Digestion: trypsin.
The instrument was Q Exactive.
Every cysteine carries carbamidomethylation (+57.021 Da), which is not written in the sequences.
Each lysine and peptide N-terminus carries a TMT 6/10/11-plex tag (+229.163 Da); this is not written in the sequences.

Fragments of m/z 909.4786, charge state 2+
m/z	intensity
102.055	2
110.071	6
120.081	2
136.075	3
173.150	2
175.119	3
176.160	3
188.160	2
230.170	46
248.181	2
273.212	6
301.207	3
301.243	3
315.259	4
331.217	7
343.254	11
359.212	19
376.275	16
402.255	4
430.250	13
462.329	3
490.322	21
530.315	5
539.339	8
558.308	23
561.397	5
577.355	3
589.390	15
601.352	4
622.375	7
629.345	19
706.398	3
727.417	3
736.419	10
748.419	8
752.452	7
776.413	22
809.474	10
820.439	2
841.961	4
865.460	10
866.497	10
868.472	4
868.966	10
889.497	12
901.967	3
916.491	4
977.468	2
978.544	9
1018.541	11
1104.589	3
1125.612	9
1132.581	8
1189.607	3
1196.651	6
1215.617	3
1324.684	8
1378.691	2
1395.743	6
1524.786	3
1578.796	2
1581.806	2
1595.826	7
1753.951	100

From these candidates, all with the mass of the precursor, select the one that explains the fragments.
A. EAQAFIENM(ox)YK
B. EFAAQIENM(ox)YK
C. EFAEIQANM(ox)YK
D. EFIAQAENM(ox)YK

Option A, EAQAFIENM(ox)YK.

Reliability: 99%
Marked peaks: 376.275 = y1 | 539.339 = y2 | 1189.607 = y7 | 359.212 = b1 | 430.250 = b2 | 558.308 = b3 | 629.345 = b4 | 776.413 = b5 | 889.497 = b6 | 1018.541 = b7 | 1132.581 = b8 | 622.375 = y3-CH4SO | 736.419 = y4-CH4SO | 865.460 = y5-CH4SO | 978.544 = y6-CH4SO | 1125.612 = y7-CH4SO | 1196.651 = y8-CH4SO | 1395.743 = y10-CH4SO | 1215.617 = b9-CH4SO | 1378.691 = b10-CH4SO | 331.217 = a1 | 402.255 = a2 | 530.315 = a3 | 601.352 = a4 | 748.419 = a5 | 1104.589 = a8 | 102.055 = imm. E | 120.081 = imm. F | 136.075 = imm. Y | 230.170 = tag ion